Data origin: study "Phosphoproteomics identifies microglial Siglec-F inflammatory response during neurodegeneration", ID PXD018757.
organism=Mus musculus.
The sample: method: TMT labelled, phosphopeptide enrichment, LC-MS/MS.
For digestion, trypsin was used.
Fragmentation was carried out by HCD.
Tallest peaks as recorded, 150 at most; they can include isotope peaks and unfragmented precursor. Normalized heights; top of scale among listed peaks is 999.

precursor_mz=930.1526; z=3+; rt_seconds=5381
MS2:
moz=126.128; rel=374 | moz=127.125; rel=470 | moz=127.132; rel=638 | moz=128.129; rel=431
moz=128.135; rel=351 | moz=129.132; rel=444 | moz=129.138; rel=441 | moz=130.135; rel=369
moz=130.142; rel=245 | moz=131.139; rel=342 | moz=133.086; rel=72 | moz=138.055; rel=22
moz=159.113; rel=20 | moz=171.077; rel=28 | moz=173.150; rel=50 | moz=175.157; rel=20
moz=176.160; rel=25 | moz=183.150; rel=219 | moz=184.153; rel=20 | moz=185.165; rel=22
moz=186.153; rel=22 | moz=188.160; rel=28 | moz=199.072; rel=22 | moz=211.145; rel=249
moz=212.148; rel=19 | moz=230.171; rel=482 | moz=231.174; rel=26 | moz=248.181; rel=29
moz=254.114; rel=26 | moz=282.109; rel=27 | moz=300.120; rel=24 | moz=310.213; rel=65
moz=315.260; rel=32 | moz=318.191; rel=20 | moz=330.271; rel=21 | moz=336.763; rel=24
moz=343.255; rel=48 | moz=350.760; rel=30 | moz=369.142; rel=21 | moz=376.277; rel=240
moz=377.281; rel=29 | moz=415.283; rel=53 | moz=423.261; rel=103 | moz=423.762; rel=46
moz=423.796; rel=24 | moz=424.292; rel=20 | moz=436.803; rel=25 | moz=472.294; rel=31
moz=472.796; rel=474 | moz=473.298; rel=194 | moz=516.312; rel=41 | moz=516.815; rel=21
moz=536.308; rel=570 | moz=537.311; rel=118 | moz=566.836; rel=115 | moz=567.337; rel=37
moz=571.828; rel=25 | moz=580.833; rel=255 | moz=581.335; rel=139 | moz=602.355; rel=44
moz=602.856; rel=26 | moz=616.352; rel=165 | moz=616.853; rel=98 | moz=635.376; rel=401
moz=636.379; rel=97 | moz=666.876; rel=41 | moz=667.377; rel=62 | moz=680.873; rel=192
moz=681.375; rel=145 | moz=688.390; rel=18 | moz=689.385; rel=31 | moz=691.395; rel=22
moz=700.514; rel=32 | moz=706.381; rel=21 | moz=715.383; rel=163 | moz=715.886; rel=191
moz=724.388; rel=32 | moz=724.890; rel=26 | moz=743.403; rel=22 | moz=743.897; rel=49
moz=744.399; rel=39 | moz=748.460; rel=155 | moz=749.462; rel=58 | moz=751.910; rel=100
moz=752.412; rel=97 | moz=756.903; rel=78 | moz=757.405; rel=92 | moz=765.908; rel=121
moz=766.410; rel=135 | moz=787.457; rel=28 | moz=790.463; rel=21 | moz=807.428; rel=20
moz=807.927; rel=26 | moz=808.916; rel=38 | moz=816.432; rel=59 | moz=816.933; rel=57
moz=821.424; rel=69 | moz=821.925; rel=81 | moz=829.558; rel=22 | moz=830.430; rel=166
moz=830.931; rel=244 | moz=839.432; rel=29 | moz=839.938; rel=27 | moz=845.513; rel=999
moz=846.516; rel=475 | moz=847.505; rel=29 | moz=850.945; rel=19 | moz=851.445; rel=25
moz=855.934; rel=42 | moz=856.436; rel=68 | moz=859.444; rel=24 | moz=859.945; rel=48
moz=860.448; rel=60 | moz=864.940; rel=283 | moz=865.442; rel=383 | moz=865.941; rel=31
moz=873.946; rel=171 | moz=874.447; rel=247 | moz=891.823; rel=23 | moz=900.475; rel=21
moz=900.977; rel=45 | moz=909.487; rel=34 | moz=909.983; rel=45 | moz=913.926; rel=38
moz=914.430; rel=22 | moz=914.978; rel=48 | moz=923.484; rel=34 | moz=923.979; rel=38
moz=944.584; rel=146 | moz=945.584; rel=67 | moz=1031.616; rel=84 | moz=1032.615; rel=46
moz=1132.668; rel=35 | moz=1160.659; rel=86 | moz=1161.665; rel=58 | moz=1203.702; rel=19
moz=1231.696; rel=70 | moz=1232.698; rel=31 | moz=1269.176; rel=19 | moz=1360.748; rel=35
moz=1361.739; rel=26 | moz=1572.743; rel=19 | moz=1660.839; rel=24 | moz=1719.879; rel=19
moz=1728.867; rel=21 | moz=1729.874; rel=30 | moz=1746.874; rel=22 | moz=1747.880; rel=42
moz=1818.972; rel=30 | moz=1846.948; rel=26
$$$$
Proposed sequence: [TMT6plex]-LK[TMT6plex]EDSEAESTES[Phospho]VPLVC[Carbamidomethyl]K[TMT6plex] [99%]
Elemental formula: C108[13C]12H202N24[15N]3O43PS
Error: +4.9 ppm
Explained intensity: 80%
Backbone bonds with an ion: 15 of 17
Protein's organism: Mus musculus
Observed mass: 2787.436 Da
Order not fixed by the main ion series: T10-E11, S12-V13
Peak labels: 376.277 y1; 536.308 y2; 635.376 y3; 318.191 y3++; 748.460 y4; 845.513 y5; 423.261 y5++; 343.255 b1; 700.514 b2; 350.760 b2++; 829.558 b3; 415.283 b3++; 944.584 b4; 472.796 b4++; 1031.616 b5; 516.312 b5++; 1160.659 b6; 580.833 b6++; 1231.696 b7; 616.352 b7++; 1360.748 b8; 680.873 b8++; 724.388 b9++; 839.432 b11++; 571.828 b6-H2O++; 715.383 b9-H2O++; 765.908 b10-H2O++; 1660.839 b11-NH3; 830.430 b11-H2O++; 1746.874 b12-H3PO4; 873.946 b12-H3PO4++; 913.926 b12-H2O++; 923.484 b13-H3PO4++; 315.260 a1; 1132.668 a6; 1203.702 a7; 183.150 int PL-CO; 211.145 int PL; 310.213 int VPL; 230.171 tag ion; 126.128 reporter; 127.125 reporter; 127.132 reporter; 128.129 reporter; 128.135 reporter; 129.132 reporter; 129.138 reporter; 130.135 reporter; 130.142 reporter; 131.139 reporter; 184.153 int PL-CO M+1; 212.148 int PL M+1; 231.174 tag ion M+1; 377.281 y1 M+1; 423.762 y5++ M+1; 473.298 b4++ M+1; 516.815 b5++ M+1; 537.311 y2 M+1; 581.335 b6++ M+1; 616.853 b7++ M+1; 636.379 y3 M+1; 681.375 b8++ M+1; 715.886 b9-H2O++ M+1; 724.890 b9++ M+1; 749.462 y4 M+1; 766.410 b10-H2O++ M+1; 830.931 b11-H2O++ M+1; 839.938 b11++ M+1; 846.516 y5 M+1; 874.447 b12-H3PO4++ M+1; 914.430 b12-H2O++ M+1; 923.979 b13-H3PO4++ M+1; 945.584 b4 M+1; 1032.615 b5 M+1; 1161.665 b6 M+1; 1232.698 b7 M+1; 1747.880 b12-H3PO4 M+1